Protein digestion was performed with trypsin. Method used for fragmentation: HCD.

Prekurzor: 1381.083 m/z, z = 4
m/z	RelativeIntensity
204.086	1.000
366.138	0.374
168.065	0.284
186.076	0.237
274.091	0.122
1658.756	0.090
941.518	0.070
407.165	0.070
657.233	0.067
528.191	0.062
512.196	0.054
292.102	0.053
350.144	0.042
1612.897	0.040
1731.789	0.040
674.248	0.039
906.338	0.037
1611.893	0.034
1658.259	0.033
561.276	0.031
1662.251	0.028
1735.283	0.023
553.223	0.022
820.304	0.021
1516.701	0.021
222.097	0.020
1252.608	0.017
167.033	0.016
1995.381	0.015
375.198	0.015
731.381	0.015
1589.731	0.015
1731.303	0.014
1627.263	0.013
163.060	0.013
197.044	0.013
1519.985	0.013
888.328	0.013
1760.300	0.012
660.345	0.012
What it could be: no confident match
Observed mass: 5520.303 Da